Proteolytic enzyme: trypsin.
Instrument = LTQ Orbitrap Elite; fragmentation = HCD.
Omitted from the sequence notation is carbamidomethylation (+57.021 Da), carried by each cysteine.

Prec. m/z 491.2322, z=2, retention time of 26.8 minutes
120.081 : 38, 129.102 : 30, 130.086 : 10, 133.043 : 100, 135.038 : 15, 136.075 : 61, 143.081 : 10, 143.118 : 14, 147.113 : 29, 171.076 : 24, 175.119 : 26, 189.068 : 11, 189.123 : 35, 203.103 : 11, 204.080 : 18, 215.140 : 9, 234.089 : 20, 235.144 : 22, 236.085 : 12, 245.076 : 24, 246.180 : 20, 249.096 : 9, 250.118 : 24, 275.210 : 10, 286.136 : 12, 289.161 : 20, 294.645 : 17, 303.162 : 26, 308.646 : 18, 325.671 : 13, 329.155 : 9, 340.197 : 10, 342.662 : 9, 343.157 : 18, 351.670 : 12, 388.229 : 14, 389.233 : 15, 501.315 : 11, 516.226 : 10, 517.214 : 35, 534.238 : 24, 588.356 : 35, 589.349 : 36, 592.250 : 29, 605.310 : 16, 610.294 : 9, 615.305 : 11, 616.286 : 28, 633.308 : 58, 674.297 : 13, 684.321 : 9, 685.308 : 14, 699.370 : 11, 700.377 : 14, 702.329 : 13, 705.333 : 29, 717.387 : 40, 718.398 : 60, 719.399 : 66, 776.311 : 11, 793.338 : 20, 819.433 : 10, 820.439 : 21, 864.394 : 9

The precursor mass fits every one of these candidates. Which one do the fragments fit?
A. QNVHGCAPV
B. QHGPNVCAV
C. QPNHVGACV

Answer: B, QHGPNVCAV. b and y ion matches: 2 for A, 4 for B and 2 for C.

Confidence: 0.98
Peak identities: {"imm C(cam)": 133.04, "y2": 189.12, "b2-NH3": 249.10, "b6-NH3++": 308.65, "b5-H2O": 516.23, "b5-NH3": 517.21, "b5": 534.24, "a6": 605.31, "b6-NH3": 616.29, "b6": 633.31, "b7-NH3": 776.31, "b7": 793.34}